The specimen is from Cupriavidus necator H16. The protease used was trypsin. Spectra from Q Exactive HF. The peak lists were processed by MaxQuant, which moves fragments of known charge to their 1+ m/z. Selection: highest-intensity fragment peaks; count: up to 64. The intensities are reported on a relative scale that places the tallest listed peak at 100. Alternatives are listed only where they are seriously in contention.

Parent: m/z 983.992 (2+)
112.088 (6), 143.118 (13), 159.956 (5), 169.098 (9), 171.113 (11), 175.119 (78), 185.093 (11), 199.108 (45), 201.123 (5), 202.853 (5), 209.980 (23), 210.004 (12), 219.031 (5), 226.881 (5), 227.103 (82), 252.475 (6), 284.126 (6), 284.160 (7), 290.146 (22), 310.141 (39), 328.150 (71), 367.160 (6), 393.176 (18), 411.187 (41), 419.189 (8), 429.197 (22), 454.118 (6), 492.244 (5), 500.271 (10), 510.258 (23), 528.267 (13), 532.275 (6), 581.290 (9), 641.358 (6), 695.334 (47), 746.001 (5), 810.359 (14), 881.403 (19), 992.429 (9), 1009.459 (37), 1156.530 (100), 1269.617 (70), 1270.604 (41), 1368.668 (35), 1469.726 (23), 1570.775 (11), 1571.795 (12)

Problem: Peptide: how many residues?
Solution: 17 amino acid residues.

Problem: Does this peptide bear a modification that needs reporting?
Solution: No, none to report.

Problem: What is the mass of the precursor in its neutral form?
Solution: The m/z less the proton mass (1.00728), all multiplied by 2, is 1965.969 Da.

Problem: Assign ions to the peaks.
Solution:
- 1156.530: y9
- 227.103: internal-PE
- 175.119: y1
- 328.150: internal-PET
- 1269.617: y10
- 695.334: y5
- 199.108: internal-PE-28
- 310.141: internal-PET-18
- 1009.459: y8
- 1368.668: y11
- 1469.726: y12
- 429.197: internal-PETT
- 290.146: y2
- 881.403: y7
- 810.359: y6
- 143.118: a2
- 528.267: internal-PETTV
- 1570.775: y13
- 171.113: b2
- 169.098: internal-AP
- 992.429: y8-17
- 581.290: b6-18
- 419.189: y3
- 112.088: immonium R-17
- 532.275: y4
- 201.123: internal-TV

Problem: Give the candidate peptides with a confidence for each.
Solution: VAPETTVLFQADYLEDR
Assignment confidence: very strong